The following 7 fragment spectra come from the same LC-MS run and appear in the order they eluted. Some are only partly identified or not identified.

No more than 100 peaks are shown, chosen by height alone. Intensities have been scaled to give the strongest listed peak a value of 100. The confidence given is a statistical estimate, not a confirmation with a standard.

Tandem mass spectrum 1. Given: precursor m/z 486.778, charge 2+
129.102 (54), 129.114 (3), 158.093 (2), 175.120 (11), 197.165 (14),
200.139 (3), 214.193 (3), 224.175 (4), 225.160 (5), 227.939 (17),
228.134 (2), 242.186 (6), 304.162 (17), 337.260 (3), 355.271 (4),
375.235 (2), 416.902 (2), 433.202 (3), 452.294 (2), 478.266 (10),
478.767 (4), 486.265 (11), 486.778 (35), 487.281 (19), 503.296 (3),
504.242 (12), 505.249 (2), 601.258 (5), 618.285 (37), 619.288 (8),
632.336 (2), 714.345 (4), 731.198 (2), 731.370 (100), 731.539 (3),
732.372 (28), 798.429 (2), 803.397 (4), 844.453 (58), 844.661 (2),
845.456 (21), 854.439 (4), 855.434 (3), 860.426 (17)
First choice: KLLNAEER (near certain, 99%)
Matched peaks:
imm R	129.11
y(1)-NH3	158.09
y(1)	175.12
int(LN-CO)	200.14
a(2)	214.19
b(2)-H2O	224.18
b(2)-NH3	225.16
int(LN)	228.13
b(2)	242.19
y(2)	304.16
b(3)-H2O	337.26
b(3)	355.27
y(3)	433.20
prec-NH3 2+	478.27
prec-NH3 2+ iso1	478.77
prec 2+	486.78
prec 2+ iso1	487.28
y(4)	504.24
y(4) iso1	505.25
y(5)-NH3	601.26
y(5)	618.29
y(5) iso1	619.29
y(6)-NH3	714.35
y(6)	731.37
y(6) iso1	732.37
b(7)	798.43
y(7)	844.45
y(7) iso1	845.46

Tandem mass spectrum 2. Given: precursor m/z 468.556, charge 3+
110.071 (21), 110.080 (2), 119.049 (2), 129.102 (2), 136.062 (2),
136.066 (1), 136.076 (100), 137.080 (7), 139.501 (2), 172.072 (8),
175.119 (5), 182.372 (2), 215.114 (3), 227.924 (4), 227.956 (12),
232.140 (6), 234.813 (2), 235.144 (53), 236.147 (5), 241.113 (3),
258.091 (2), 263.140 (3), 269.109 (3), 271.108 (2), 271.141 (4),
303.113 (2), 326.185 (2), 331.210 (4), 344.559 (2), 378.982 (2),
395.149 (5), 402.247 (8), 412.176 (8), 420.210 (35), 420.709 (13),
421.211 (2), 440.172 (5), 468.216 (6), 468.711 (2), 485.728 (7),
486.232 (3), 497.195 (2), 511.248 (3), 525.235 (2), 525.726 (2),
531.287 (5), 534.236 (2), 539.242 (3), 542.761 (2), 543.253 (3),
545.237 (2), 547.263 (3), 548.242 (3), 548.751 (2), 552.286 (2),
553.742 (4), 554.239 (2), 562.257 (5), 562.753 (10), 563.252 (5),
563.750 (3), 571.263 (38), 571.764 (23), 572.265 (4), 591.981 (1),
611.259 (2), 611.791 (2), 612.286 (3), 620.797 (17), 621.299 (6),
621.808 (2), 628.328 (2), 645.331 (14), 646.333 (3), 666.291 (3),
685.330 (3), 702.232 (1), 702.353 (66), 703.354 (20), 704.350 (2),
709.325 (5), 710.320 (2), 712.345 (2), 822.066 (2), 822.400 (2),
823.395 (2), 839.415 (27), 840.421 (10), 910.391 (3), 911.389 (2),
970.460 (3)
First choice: YVGNMHGNEAVGR (near certain, 99%)
Matched peaks:
imm H	110.07
imm Y	136.08
imm Y iso1	137.08
int(GN)	172.07
y(1)	175.12
y(2)-NH3	215.11
y(2)	232.14
a(2)	235.14
a(2) iso1	236.15
int(MH-CO)	241.11
b(2)	263.14
int(MH)	269.11
int(VGN)	271.14
int(GNM)	303.11
y(3)	331.21
y(4)	402.25
y(8) 2+	420.21
y(8) 2+ iso1	420.71
y(8) 2+ iso2	421.21
int(GNMH)	440.17
y(9) 2+	485.73
y(9) 2+ iso1	486.23
y(5)	531.29
y(10)-NH3 2+	534.24
y(10) 2+	542.76
y(11)-H2O 2+	562.26
y(11)-NH3 2+	562.75
y(11)-NH3 2+ iso1	563.25
y(11)-NH3 2+ iso2	563.75
y(11) 2+	571.26
y(11) 2+ iso1	571.76
y(11) 2+ iso2	572.27
y(12)-H2O 2+	611.79
y(12)-NH3 2+	612.29
y(12) 2+	620.80
y(12) 2+ iso1	621.30
y(6)	645.33
y(6) iso1	646.33
y(7)-NH3	685.33
y(7)	702.35
y(7) iso1	703.35
y(8)	839.42
y(8) iso1	840.42
y(9)	970.46

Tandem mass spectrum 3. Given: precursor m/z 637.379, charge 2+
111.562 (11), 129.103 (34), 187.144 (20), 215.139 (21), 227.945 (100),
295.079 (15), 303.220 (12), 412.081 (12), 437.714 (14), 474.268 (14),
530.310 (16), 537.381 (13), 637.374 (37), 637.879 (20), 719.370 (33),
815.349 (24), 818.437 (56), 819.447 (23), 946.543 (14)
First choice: TLIKVSEAEKR (toss-up, 50%); TLLKVSEAEKR (toss-up, 50%)
I/L variants: identical fragment masses.
Matched peaks (first sequence):
a(2)	187.14
b(2)	215.14
y(2)	303.22
y(9) 2+	530.31
b(5)-H2O	537.38
prec 2+	637.37
prec 2+ iso1	637.88
y(6)	719.37
y(7)	818.44
y(7) iso1	819.45
y(8)	946.54

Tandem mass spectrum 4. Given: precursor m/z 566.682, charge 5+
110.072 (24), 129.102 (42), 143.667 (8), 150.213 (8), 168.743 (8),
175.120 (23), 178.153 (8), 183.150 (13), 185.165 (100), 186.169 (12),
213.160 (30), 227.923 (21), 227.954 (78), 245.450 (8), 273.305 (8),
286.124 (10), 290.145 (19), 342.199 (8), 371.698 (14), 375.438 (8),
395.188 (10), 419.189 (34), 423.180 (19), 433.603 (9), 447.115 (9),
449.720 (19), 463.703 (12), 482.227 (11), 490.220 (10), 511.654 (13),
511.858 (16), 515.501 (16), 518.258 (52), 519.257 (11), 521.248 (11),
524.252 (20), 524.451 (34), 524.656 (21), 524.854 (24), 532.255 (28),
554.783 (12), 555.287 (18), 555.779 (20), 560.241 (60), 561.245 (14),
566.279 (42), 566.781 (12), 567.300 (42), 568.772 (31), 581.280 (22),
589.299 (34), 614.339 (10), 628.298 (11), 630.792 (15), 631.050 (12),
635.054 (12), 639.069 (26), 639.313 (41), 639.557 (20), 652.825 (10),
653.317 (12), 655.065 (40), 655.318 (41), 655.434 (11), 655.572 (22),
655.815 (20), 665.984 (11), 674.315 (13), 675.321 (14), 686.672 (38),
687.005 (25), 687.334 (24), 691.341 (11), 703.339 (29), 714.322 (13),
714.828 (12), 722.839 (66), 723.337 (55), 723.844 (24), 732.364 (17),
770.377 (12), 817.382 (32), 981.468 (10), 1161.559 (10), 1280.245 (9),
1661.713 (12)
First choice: VLPGMHHPIQM[Oxidation]KPADSEKNNAVEDR (toss-up, 55%); VLPGM[Oxidation]HHPIQMKPADSEKNNAVEDR (toss-up, 40%)
Localization is not certain.
Matched peaks (first sequence):
imm H	110.07
y(1)	175.12
a(2)	185.17
a(2) iso1	186.17
b(2)	213.16
int(PGM)	286.12
y(2)	290.15
y(3)	419.19
int(PGMH)	423.18
y(13) 3+	482.23
y(4)	518.26
y(4) iso1	519.26
y(23) 5+	524.25
y(23) 5+ iso1	524.45
y(23) 5+ iso2	524.66
y(23) 5+ iso3	524.85
int(PGMHH)	560.24
int(PGMHH) iso1	561.25
y(10) 2+	581.28
y(5)	589.30
int(PIQM[Oxidation]K)	614.34
int(PADSEK)	628.30
y(12) 2+	674.32
y(18) 3+	686.67
y(18) 3+ iso1	687.01
y(18) 3+ iso2	687.33
y(6)	703.34
y(13)-NH3 2+	714.32
y(13)-NH3 2+ iso1	714.83
y(13) 2+	722.84
y(13) 2+ iso1	723.34
y(13) 2+ iso2	723.84
y(19) 3+	732.36
y(7)	817.38
y(10)	1161.56

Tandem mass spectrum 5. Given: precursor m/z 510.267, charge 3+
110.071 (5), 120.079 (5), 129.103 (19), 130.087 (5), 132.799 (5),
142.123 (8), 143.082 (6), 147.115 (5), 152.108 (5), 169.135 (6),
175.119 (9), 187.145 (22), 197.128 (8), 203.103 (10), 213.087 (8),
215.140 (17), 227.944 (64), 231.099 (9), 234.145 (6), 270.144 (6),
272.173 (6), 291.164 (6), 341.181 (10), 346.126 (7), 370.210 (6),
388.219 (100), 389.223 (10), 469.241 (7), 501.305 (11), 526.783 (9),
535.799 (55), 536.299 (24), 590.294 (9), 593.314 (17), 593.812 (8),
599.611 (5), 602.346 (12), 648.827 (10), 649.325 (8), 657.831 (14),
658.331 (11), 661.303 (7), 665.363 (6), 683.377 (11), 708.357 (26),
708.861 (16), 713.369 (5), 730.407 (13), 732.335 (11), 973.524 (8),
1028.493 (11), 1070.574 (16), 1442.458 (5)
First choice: LTEDPDKQTLPGSK (near certain, 99%)
Matched peaks:
y(1)-H2O	129.10
y(1)-NH3	130.09
y(1)	147.12
a(2)	187.15
b(2)-H2O	197.13
int(TE-CO)	203.10
int(DP)	213.09
b(2)	215.14
int(TE)	231.10
y(2)	234.15
y(3)	291.16
int(PDK)	341.18
int(TED)	346.13
y(4)-H2O	370.21
y(4)	388.22
y(4) iso1	389.22
int(PDKQ)	469.24
y(5)	501.31
y(10)-H2O 2+	526.78
y(10) 2+	535.80
y(10) 2+ iso1	536.30
y(11) 2+	593.31
y(11) 2+ iso1	593.81
y(6)	602.35
y(12)-H2O 2+	648.83
y(12)-H2O 2+ iso1	649.33
y(12) 2+	657.83
y(12) 2+ iso1	658.33
int(PDKQTL)	683.38
y(13) 2+	708.36
y(13) 2+ iso1	708.86
y(7)	730.41
y(9)	973.52
b(9)	1028.49
y(10)	1070.57

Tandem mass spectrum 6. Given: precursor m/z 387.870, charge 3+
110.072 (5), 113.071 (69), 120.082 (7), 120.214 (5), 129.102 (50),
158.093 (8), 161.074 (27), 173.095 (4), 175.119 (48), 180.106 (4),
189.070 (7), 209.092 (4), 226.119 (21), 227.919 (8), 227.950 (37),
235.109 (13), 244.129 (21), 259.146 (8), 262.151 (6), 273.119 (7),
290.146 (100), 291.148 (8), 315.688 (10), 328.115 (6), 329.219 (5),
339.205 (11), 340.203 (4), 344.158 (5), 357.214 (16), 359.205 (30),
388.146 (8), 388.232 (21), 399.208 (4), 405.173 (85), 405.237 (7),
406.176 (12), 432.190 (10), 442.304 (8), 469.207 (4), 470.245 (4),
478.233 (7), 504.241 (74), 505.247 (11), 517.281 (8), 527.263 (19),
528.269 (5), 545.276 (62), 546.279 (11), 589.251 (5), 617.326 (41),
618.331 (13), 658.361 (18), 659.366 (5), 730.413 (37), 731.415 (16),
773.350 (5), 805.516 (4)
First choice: GMDKLIVDDR (near certain, 99%)
Matched peaks:
y(1)-NH3	158.09
a(2)	161.07
y(1)	175.12
b(2)	189.07
int(DK)	244.13
y(2)-NH3	273.12
y(2)	290.15
y(2) iso1	291.15
int(DKL)	357.21
y(3)	405.17
y(3) iso1	406.18
b(4)	432.19
y(4)	504.24
y(4) iso1	505.25
a(5)	517.28
b(5)-H2O	527.26
b(5)-H2O iso1	528.27
b(5)	545.28
b(5) iso1	546.28
y(5)	617.33
y(5) iso1	618.33
b(6)	658.36
b(6) iso1	659.37
y(6)	730.41
y(6) iso1	731.42

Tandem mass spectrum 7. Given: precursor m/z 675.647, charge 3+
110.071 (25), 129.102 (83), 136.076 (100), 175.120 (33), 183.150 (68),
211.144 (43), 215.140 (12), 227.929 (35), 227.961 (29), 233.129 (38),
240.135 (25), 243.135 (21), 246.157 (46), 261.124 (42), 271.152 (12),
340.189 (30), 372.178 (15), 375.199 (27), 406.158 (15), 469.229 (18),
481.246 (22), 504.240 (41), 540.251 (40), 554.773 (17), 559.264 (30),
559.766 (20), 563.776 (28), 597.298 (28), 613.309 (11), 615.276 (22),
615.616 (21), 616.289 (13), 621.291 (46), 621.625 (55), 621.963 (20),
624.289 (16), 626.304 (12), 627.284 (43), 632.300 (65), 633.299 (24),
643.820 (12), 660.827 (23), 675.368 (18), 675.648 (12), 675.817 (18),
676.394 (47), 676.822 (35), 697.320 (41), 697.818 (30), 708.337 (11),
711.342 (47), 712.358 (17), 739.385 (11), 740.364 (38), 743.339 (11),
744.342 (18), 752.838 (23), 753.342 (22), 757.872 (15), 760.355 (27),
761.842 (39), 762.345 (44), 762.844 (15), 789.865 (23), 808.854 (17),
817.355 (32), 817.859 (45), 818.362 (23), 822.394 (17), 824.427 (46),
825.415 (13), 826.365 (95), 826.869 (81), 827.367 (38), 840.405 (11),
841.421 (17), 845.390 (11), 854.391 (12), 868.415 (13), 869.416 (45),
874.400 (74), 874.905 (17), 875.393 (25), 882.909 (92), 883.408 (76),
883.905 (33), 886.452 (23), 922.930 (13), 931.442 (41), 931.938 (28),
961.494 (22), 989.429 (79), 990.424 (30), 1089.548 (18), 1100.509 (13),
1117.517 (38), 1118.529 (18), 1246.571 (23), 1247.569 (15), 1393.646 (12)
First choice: YPLEEFEKDNQQEEAR (near certain, 99%)
Matched peaks:
imm Y	136.08
y(1)	175.12
int(PL-CO)	183.15
int(PL)	211.14
int(LE-CO)	215.14
a(2)	233.13
int(LE)	243.14
y(2)	246.16
b(2)	261.12
int(PLE)	340.19
int(LEE)	372.18
y(3)	375.20
int(EEF)	406.16
int(PLEE)	469.23
y(4)	504.24
y(9) 2+	559.26
y(9) 2+ iso1	559.77
y(5)-NH3	615.28
y(15) 3+	621.29
y(15) 3+ iso1	621.63
y(15) 3+ iso2	621.96
b(10)-H2O 2+	624.29
b(5)	632.30
b(5) iso1	633.30
prec 3+	675.65
b(11) 2+	697.32
b(11) 2+ iso1	697.82
y(6)-NH3	743.34
b(12)-NH3 2+	752.84
b(12)-NH3 2+ iso1	753.34
y(6)	760.36
y(12) 2+	761.84
y(12) 2+ iso1	762.35
y(12) 2+ iso2	762.84
b(13)-NH3 2+	817.36
y(13)-NH3 2+	817.86
y(13)-NH3 2+ iso1	818.36
y(13) 2+	826.37
y(13) 2+ iso1	826.87
y(13) 2+ iso2	827.37
y(7)	874.40
y(14) 2+	882.91
y(14) 2+ iso1	883.41
y(14) 2+ iso2	883.91
y(15)-NH3 2+	922.93
y(15) 2+	931.44
y(15) 2+ iso1	931.94
y(8)	989.43
y(8) iso1	990.42
y(9)-NH3	1100.51
y(9)	1117.52
y(9) iso1	1118.53
y(10)	1246.57
y(10) iso1	1247.57
b(11)	1393.65

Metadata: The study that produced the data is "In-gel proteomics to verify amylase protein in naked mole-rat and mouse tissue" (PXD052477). The study's record names Mus musculus and Heterocephalus glaber. Sample conditions: extract: in-gel tryptic digest. Proteins were cut into peptides with trypsin. The measurements used Orbitrap Exploris 480 as the mass spectrometer and HCD for fragmentation.